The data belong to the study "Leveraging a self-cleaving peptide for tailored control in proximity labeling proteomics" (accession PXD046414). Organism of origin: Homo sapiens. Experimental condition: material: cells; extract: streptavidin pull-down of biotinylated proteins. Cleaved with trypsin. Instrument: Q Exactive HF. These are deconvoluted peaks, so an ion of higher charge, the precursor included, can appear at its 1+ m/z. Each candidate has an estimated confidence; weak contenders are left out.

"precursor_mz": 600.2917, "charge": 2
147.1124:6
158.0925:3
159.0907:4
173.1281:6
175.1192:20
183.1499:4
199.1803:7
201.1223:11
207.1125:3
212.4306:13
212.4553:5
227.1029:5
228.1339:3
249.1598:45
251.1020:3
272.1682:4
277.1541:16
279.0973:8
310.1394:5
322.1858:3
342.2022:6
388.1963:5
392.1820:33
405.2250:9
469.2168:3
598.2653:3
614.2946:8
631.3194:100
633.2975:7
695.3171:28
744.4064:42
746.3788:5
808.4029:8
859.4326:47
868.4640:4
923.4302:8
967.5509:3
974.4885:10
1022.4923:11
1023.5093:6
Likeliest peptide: IYDIPEM(+15.99)FR (prob. 0.99)
PTMs: oxidation on M7; Share of listed intensity explained: 72%; Backbone bonds with an ion: 6 of 8; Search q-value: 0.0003; Taxon: Homo sapiens; Neutral mass: 1198.569 Da; Termini: one end was not made by the enzyme; Order not shown by the fragments: I1-Y2, E6-M7
Peak assignments:
* 158.0925 = y1-NH3
* 175.1192 = y1
* 249.1598 = a2
* 277.1541 = b2
* 322.1858 = y2
* 392.1820 = b3
* 405.2250 = y3-CH4SO
* 598.2653 = y4
* 631.3194 = y5-CH4SO
* 695.3171 = y5
* 744.4064 = y6-CH4SO
* 808.4029 = y6
* 859.4326 = y7-CH4SO
* 923.4302 = y7
* 1022.4923 = y8-CH4SO